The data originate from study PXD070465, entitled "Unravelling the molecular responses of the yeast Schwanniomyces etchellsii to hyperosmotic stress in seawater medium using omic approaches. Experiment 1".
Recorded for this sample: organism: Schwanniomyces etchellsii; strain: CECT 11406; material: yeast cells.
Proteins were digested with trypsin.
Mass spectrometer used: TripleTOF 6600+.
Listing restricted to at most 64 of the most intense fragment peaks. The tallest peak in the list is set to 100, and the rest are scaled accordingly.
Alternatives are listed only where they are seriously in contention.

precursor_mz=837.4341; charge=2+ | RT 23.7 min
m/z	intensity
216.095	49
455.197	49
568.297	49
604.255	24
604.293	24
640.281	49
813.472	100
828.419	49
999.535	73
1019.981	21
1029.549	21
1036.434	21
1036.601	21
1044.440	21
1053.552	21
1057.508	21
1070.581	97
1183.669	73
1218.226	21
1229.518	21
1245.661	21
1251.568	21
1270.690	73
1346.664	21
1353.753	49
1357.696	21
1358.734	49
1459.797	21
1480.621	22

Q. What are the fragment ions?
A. [(813.472, "y7"), (999.535, "y9 +DA"), (1070.581, "y10 +A"), (1183.669, "y11 +L"), (1270.690, "y12 +S"), (1357.696, "y13 +S"), (216.095, "b2 +QS"), (604.293, "b6"), (1057.508, "b11"), (1053.552, "y10-NH3"), (828.419, "precursor-H2O²⁺"), (568.297, "internal PVEEL")]

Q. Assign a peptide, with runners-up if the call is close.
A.
#1 QSTSSLADAPVEELVK, almost certain

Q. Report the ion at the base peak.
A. m/z 813.472 is assigned as y7, that is, the last 7 residues (PVEELVK), charge 1+.

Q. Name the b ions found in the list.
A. b2, b6 and b11.